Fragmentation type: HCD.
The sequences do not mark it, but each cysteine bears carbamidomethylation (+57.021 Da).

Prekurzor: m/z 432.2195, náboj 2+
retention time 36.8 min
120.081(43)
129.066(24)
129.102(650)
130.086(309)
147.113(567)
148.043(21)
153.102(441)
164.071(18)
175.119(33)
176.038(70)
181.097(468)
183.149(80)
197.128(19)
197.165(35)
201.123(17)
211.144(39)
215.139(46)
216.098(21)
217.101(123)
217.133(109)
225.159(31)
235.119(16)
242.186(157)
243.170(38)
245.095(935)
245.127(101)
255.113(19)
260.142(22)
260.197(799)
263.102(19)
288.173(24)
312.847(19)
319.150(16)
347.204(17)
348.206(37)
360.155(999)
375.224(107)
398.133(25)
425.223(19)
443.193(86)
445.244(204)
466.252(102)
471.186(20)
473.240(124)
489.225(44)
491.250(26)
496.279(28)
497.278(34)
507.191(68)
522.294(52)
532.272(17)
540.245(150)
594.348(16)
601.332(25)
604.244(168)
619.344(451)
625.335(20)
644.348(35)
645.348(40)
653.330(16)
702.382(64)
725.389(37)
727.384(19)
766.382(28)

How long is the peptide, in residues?
Residues: 7.

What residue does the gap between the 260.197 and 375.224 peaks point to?
Subtraction gives 115.027, which matches the residue mass of aspartate (D) (115.027).

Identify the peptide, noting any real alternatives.
PM[+15.9949]PFDIK
ID confidence: 99%

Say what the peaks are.
147.113 y1; 260.197 y2; 375.224 y3; 522.294 y4; 619.344 y5; 766.382 y6; 245.095 b2; 604.244 b5; 129.102 y1-18; 130.086 y1-17; 242.186 y2-18; 243.170 y2-17; 601.332 y5-18; 702.382 y6-64; 181.097 b2-64; 540.245 b5-64; 653.330 b6-64; 217.101 a2; 217.133 internal-PF-28; 245.127 internal-PF; 263.102 internal-FD; 360.155 internal-PFD; 473.240 internal-PFDI; 507.191 internal-M[+15.9949]PFD; 120.081 imm F

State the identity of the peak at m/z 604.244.
The peak at m/z 604.244 belongs to b5, i.e. the first 5 residues (PMPFD), charge 1+.

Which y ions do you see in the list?
y1, y2, y3, y4, y5 and y6.

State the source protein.
Carbonyl reductase [NADPH] 3 (CBR3, O75828), residues 100 to 106.